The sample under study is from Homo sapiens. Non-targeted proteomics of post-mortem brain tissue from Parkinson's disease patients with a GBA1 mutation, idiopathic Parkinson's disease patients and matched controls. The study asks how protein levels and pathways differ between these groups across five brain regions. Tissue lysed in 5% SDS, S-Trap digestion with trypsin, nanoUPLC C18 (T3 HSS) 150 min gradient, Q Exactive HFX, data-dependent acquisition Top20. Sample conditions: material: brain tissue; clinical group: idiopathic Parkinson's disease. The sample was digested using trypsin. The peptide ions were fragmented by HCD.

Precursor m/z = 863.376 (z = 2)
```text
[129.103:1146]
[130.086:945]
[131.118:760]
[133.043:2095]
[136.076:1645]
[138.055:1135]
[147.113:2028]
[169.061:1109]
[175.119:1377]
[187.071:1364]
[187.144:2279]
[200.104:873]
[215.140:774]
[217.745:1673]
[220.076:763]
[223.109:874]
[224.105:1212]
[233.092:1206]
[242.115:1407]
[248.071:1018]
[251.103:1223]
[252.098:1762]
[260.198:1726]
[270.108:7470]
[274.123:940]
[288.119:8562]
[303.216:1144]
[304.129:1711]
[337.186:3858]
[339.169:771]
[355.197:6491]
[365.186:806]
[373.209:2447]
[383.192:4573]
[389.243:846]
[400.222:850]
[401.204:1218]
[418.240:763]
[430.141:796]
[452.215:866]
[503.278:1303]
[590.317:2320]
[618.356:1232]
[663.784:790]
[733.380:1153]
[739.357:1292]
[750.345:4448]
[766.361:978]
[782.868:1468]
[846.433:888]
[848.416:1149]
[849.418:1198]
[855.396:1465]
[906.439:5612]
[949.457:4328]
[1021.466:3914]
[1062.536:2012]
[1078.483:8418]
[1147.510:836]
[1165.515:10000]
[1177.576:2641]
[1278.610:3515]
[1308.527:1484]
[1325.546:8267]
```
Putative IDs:
1. EGTIC(+57.02)SGN(+0.98)GVC(+57.02)SNELK - 0.99
Molecular formula: C67H112N20O29S2 | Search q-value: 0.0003 | Source protein: Disintegrin and metalloproteinase domain-containing protein 22 (ADAM22, Q9P0K1) | Organism: Homo sapiens
Peak assignments:
  1165.515 y11+
  288.119 b3+
  1078.483 y10+
  1325.546 y12+
  270.108 b3-H2O+
  906.439 y8+
  383.192 b4-H2O+
  750.345 y6+
  1021.466 y9+
  373.209 a4+
  590.317 y5+
  187.144 TI-CO internal
  133.043 Imm-C(cam)
  147.113 y1+
  260.198 y2+
  1308.527 y12-NH3+
  187.071 b2+
  503.278 y4+
  401.204 b4+
  849.418 y7+
  129.103 y1-H2O+
  169.061 b2-H2O+
  248.071 C(+57.02)S internal
  130.086 y1-NH3+
  274.123 IC(+57.02) internal
  389.243 y3+
  1147.510 y11-H2O+
  215.140 TI internal
  220.076 C(+57.02)S-CO internal